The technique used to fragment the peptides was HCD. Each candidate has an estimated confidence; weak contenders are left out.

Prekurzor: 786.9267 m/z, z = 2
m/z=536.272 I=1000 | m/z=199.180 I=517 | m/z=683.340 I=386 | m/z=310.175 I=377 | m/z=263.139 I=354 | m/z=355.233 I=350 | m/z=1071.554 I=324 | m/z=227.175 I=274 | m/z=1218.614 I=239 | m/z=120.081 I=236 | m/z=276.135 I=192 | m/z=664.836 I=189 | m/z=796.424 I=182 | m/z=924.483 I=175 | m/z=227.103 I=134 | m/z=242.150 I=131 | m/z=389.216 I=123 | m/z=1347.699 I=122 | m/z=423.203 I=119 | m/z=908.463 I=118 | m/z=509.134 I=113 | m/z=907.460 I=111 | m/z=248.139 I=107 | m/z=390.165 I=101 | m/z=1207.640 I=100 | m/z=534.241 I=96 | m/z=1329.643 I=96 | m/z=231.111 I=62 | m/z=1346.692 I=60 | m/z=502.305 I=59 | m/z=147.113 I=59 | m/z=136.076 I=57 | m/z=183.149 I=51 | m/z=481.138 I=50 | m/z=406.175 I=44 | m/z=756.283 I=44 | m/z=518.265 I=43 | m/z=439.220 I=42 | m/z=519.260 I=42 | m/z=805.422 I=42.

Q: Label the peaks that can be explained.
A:
  120.081 Imm-F
  136.076 Imm-Y
  147.113 y(1)
  199.180 a(2)
  227.103 PE internal
  227.175 b(2)
  242.150 IQ internal
  248.139 QF-CO internal
  276.135 QF internal
  310.175 y(2)
  355.233 b(3)
  389.216 IQF internal
  390.165 PEY internal
  423.203 QFF internal
  439.220 y(3)
  502.305 b(4)
  518.265 y(4)-H2O
  536.272 y(4)
  664.836 y(10)-H2O^2+
  683.340 y(5)
  796.424 y(6)
  907.460 y(7)-NH3
  908.463 y(7)-NH3 13C
  924.483 y(7)
  1071.554 y(8)
  1218.614 y(9)
  1329.643 y(10)-NH3
  1346.692 y(10)

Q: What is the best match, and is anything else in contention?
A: {"LIQFFQIFPEYK": 0.99}

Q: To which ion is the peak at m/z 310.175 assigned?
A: m/z 310.175, ion y(2), the last 2 residues (YK), charge 1+.

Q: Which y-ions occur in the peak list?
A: y1, y2, y3, y4, y5, y6, y7, y8, y9 and y10.

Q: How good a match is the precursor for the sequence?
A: Theoretical m/z = 786.9267, thus error = 0.0 ppm.

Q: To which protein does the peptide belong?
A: Probable serine carboxypeptidase CPVL (CPVL, Q9H3G5), residues 183 to 194.